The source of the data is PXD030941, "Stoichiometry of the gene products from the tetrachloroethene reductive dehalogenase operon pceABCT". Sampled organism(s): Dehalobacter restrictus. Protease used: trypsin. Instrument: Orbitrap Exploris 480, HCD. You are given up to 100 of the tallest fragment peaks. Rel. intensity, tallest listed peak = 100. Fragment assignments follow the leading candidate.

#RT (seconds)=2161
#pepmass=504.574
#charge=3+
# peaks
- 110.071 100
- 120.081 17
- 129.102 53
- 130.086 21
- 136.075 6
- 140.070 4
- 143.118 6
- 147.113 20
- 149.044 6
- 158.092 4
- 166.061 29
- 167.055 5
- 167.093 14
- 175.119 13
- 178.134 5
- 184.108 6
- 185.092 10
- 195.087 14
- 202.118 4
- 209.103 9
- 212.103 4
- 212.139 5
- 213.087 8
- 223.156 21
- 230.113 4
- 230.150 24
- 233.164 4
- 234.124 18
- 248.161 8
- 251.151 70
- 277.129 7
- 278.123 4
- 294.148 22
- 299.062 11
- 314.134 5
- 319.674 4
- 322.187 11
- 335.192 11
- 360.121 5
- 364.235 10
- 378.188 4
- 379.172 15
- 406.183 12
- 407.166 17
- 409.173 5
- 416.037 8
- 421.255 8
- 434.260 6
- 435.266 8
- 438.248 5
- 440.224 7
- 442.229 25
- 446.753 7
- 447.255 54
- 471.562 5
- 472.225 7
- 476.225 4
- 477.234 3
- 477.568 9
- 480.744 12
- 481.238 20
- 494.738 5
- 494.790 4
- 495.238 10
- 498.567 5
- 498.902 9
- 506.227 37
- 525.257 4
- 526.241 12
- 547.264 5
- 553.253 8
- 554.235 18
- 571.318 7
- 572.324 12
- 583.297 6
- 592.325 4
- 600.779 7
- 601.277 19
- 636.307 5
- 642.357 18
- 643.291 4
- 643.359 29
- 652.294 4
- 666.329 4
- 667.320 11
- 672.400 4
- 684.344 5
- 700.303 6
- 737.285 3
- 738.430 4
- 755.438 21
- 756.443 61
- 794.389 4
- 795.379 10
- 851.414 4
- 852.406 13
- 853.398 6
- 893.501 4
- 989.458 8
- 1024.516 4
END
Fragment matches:
y1 +K: 147.113
y2 +M(ox): 294.148
y3 +D: 409.173
y4 +P: 506.227
y5 +H: 643.291
y6 +G: 700.303
b2 +QT: 230.113
b6: 684.344
y1-H2O: 129.102
y1-NH3: 130.086
y2-CH4SO: 230.150
y4-CH4SO: 442.229
y6-CH4SO: 636.307
y9-CH4SO: 1024.516
b2-H2O: 212.103
b2-NH3: 213.087
b4-H2O: 406.183
b4-NH3: 407.166
b5-H2O: 553.253
b5-NH3: 554.235
b5-H2O++: 277.129
b6-H2O: 666.329
b6-NH3: 667.320
b7-H2O: 794.389
b7-NH3: 795.379
b8-H2O: 851.414
b8-NH3: 852.406
b9-NH3: 989.458
b9-H2O++: 494.738
b9-NH3++: 495.238
b11-H2O++: 600.779
b11-NH3++: 601.277
a2: 202.118
prec-H2O+++: 498.567
prec-NH3+++: 498.902
int PDM(ox): 360.121
Imm-H: 110.071
Imm-F: 120.081
Call: QTGHFLQGHPDM(ox)K (firm)
Formula: C65H98N20O20S; Bonds covered: 8 of 12; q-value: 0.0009; Source protein: Transketolase (GQ588_14215, A0A857DLW0); Organism: Dehalobacter restrictus; Precursor neutral mass: 1510.700 Da
Looks chimeric with: LHIAHVSTK (2+, m/z 503.30): y2 248.161, b2 251.151, y3 335.192, b3 364.235, y4 434.260, y5 571.318, y6 642.357, y7 755.438